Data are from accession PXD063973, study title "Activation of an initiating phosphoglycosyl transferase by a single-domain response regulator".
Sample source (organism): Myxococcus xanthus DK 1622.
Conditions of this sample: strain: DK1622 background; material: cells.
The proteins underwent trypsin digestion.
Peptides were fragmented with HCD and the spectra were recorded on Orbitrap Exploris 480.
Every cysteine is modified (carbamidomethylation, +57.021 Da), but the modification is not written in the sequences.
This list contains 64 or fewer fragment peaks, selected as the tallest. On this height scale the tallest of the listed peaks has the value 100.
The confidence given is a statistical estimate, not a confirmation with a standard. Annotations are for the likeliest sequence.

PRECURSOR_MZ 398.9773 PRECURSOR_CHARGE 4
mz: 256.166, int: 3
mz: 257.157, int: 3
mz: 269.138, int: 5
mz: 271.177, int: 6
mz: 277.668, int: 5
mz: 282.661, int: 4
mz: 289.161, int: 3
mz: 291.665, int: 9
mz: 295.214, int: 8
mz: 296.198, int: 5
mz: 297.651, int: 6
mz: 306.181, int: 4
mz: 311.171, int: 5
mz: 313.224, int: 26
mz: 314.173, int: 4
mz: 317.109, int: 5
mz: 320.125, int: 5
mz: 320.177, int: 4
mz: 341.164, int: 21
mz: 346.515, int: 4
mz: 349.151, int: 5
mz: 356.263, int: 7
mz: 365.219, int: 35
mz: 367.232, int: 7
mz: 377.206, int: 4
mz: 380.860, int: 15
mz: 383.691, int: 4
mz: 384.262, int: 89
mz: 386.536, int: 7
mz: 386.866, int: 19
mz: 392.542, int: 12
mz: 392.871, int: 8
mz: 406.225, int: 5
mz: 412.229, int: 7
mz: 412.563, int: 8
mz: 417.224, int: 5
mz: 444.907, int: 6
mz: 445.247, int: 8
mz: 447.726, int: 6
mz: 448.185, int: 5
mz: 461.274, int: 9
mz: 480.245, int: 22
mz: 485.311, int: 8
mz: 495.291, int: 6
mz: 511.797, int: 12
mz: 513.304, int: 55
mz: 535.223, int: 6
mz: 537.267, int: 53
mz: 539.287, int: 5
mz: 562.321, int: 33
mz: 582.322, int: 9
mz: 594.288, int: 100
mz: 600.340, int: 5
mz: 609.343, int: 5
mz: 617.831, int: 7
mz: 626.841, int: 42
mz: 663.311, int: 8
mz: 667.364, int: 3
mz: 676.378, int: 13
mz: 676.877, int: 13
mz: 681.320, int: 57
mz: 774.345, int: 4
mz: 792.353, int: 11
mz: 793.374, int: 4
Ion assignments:
| m/z | ion |
|---|---|
| 609.343 | y5 |
| 461.274 | y8(2+) |
| 511.797 | y9(2+) |
| 562.321 | y10(2+) |
| 626.841 | y11(2+) |
| 676.378 | y12(2+) |
| 257.157 | y2-17 |
| 617.831 | y11-18(2+) |
| 667.364 | y12-18(2+) |
| 676.877 | y12(2+) 13C |
First choice: AAVVETTGVRPHTVR [strong]
Precursor mass error: +0.4 ppm | Cleavages seen: 6 of 14 | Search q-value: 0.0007 | Protein's organism: Myxococcus xanthus | Observed mass: 1591.880 Da